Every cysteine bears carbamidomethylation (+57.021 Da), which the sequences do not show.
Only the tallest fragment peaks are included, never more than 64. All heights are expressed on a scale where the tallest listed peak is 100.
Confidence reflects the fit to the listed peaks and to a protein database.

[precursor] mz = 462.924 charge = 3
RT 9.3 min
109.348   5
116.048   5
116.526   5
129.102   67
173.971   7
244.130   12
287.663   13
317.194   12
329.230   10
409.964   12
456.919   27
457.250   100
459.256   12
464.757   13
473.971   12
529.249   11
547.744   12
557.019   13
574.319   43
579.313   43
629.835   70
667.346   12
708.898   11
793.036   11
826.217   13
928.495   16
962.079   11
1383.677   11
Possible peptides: {"KTAASPEKPQTTK": "strong"}
Mods: none
Formula: C59H103N17O21
Theoretical neutral mass: 1385.7514 Da
Observed mass: 1385.750 Da
Stretches of unproven order: A3-S5, P6-K8, P9-K13
Matched peaks:
y1-H2O 129.10
int TAA 244.13
y5++ 287.66
parent-H2O+++ 456.92
parent-NH3+++ 457.25
b5 459.26
y8++ 464.76
y5 574.32
y11++ 579.31
y12++ 629.84
b7-H2O 667.35

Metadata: Sample conditions: run type: standard. Dissociation method: HCD. Sample: chemically synthesised peptides.